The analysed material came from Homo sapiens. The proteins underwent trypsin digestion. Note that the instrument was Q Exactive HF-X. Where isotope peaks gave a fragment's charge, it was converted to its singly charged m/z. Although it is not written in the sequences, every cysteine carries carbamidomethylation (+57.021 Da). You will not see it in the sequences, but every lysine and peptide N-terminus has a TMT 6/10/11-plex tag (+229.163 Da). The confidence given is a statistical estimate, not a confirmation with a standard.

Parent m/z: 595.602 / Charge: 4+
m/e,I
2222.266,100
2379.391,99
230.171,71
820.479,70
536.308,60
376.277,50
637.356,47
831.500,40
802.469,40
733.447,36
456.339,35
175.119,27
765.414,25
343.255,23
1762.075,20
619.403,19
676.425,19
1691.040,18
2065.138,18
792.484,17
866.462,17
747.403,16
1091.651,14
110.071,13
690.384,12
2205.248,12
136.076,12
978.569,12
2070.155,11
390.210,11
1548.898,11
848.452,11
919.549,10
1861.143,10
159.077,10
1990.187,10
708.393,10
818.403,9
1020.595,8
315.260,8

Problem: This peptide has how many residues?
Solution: 14 residues in total.

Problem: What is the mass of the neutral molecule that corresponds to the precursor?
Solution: Take the m/z, subtract 1.00728, multiply what remains by 4, and you get 2378.379 Da.

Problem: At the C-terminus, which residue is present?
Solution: That is arginine (R).

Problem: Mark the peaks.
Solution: y_1+ 175.119, y_3+ 390.210, y_7+ 818.403, y_11+ 1548.898, b_3+ 831.500, b_4+ 978.569, b_5+ 1091.651, b_8+ 1691.040, b_9+ 1762.075, b_10+ 1861.143, b_11+ 1990.187, prec+ 2379.391, intact tag 230.171

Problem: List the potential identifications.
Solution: EKDFLLKEAVESQR 99%

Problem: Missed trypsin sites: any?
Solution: Missed sites: 2, after K2 and K7.